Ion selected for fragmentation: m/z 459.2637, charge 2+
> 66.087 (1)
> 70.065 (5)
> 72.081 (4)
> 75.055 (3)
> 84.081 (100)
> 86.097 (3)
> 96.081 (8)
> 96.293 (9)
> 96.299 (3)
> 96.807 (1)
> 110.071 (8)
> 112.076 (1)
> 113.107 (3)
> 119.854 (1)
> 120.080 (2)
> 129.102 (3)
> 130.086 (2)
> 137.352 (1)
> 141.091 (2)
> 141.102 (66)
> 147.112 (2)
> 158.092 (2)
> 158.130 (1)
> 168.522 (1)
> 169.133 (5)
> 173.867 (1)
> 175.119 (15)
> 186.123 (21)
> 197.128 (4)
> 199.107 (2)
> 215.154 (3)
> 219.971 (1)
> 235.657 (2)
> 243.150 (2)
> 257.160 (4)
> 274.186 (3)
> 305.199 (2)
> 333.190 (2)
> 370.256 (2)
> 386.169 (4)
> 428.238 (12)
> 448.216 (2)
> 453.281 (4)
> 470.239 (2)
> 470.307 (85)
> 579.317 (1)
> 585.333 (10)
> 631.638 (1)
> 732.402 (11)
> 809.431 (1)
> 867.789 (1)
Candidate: (cam)-KFDPVVR
Estimated confidence: likely
Lower-ranked matches: K(cam)FDPVVR (long shot)
Positional isomers that this scan does not fully resolve.
Observed mass: 916.513 Da
Annotated peaks, assuming the first: 70.07 immonium P | 72.08 immonium V | 84.08 immonium K-NH3 | 120.08 immonium F | 158.09 y1-NH3 | 158.13 a1 | 169.13 int(PV-CO) | 175.12 y1 | 186.12 b1 | 197.13 int(PV) | 235.66 y4++ | 257.16 y2-NH3 | 274.19 y2 | 305.20 a2 | 333.19 b2 | 448.22 b3 | 453.28 y4-NH3 | 470.31 y4 | 585.33 y5 | 732.40 y6

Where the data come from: Species: Escherichia coli. Enzyme used for proteolysis: trypsin. Run on Q Exactive, fragmented with HCD.